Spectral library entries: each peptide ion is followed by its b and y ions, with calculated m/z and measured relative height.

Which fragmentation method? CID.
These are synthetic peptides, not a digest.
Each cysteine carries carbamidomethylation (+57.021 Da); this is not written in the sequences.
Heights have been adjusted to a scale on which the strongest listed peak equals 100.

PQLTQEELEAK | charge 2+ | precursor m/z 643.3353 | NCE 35
<peaks>
1060.552,100 <y(9)>
947.468,71 <y(8)>
226.119,34 <b(2)>
339.203,20 <b(3)>
718.362,19 <y(6)>
1068.521,19 <b(9)>
846.420,16 <y(7)>
218.150,12 <y(2)>
589.319,12 <y(5)>
460.277,11 <y(4)>
826.394,9 <b(7)>
939.478,7 <b(8)>
1188.611,7 <y(10)>
568.309,6 <b(5)>
594.809,6 <y(10)++>
697.352,6 <b(6)>
1139.558,6 <b(10)>
440.250,5 <b(4)>
347.193,4 <y(3)>
423.714,1 <y(7)++>
</peaks>

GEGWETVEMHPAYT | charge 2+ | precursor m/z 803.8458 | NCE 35
<peaks>
744.317,100 <b(13)++>
848.361,28 <y(7)>
759.331,24 <b(7)>
1048.477,20 <y(9)>
775.335,18 <y(13)++>
1177.519,16 <y(10)>
719.318,11 <y(6)>
1156.473,11 <b(10)>
947.429,10 <y(8)>
451.219,7 <y(4)>
588.278,7 <y(5)>
660.262,7 <b(6)>
662.785,6 <b(12)++>
1019.414,6 <b(9)>
430.172,4 <b(4)>
559.215,4 <b(5)>
682.303,4 <y(11)++>
1324.563,4 <b(12)>
578.740,3 <b(10)++>
710.814,3 <y(12)++>
888.373,3 <b(8)>
244.093,2 <b(3)>
283.129,2 <y(2)>
524.742,2 <y(9)++>
589.263,2 <y(10)++>
627.266,1 <b(11)++>
</peaks>

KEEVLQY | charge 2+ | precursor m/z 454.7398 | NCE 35
<peaks>
727.398,100 <b(6)>
182.081,46 <y(1)>
599.340,32 <b(5)>
364.203,18 <b(6)++>
310.140,14 <y(2)>
486.256,14 <b(4)>
423.224,12 <y(3)>
387.187,4 <b(3)>
522.292,3 <y(4)>
300.174,2 <b(5)++>
651.335,1 <y(5)>
</peaks>